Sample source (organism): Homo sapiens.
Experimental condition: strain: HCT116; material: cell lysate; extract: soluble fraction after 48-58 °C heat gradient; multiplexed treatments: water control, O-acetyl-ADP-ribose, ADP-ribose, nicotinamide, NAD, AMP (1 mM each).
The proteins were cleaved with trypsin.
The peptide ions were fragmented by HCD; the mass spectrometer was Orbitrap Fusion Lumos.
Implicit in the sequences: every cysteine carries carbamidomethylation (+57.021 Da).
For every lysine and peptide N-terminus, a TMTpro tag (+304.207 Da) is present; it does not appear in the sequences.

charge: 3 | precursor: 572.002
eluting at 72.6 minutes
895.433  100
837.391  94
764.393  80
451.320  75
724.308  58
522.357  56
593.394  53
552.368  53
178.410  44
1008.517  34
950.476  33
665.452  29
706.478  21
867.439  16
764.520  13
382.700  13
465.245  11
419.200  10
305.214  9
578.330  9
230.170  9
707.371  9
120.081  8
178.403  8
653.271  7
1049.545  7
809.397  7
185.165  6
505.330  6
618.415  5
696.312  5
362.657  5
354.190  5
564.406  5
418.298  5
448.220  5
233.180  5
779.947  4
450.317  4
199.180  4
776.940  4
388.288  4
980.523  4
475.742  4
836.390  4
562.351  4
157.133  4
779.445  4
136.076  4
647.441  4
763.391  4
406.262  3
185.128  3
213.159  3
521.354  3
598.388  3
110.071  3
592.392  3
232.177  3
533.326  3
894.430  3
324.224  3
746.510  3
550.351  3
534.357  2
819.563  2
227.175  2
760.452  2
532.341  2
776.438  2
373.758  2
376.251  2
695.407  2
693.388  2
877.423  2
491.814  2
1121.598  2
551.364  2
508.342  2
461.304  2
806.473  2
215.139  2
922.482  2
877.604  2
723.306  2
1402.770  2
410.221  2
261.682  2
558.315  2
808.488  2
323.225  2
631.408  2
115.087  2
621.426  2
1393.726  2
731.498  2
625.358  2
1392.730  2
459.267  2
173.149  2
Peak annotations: 451.320 y1, 522.357 y2, 261.682 y2 2+, 593.394 y3, 706.478 y4, 819.563 y5, 465.245 b1, 578.330 b2, 707.371 b3, 764.393 b4, 895.433 b5, 1008.517 b6, 1121.598 b7, 505.330 y2-NH3, 877.423 b5-H2O, 867.439 a5, 980.523 a6, 157.133 internal LA-CO, 185.128 internal LA, 199.180 internal IL-CO, 227.175 internal IL, 305.214 tag ion
Shortlist:
1) CLEGMILAAK (99%)
Modified residues: only the fixed ones; Explained intensity: 47%; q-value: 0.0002; Observed mass: 1712.984 Da; Stretches of unproven order: none